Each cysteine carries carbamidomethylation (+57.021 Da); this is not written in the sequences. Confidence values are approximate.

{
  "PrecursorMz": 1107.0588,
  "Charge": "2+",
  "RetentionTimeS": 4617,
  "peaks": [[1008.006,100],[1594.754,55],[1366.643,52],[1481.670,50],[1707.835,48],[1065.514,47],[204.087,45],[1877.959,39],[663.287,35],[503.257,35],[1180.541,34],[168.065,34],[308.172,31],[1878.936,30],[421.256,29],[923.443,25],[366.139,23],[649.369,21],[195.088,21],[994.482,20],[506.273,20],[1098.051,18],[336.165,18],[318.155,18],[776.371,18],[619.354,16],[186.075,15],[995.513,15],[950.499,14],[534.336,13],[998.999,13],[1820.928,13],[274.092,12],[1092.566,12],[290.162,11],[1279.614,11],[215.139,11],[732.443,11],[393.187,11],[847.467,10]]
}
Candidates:
- TPHGIILDSVDAAFICPGSSR 99%
Mods: only the fixed ones | Formula: C96H153N27O31S | Monoisotopic mass: 2212.0947 Da | Share of listed intensity explained: 76% | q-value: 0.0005 | Protein: Hemopexin (HPX, P02790) | Residues: 351-371 | Neutral mass: 2212.103 Da | Peptide ends: one end was not made by the enzyme
Peak assignments:
m/z 1008.01: y19++
m/z 1594.75: y15
m/z 1366.64: y13
m/z 1481.67: y14
m/z 1707.84: y16
m/z 1065.51: y10
m/z 1877.96: y18
m/z 663.29: y6
m/z 503.26: y5
m/z 1180.54: y11
m/z 308.17: a3
m/z 421.26: internal HGII
m/z 923.44: y8
m/z 195.09: internal HG
m/z 994.48: y9
m/z 506.27: b5
m/z 1098.05: p-H2O++
m/z 336.17: b3
m/z 318.16: b3-H2O
m/z 776.37: y7
m/z 619.35: b6
m/z 999.00: y19-H2O++
m/z 1820.93: y17
m/z 1279.61: y12
m/z 732.44: b7
m/z 393.19: b4
m/z 847.47: b8

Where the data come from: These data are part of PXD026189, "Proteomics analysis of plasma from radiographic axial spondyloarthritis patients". Sample from Homo sapiens. Sample details: material: depleted plasma; treatment: adalimumab; clinical group: axial spondyloarthritis, non-responder. Digestion was done with trypsin. Run on Q Exactive HF.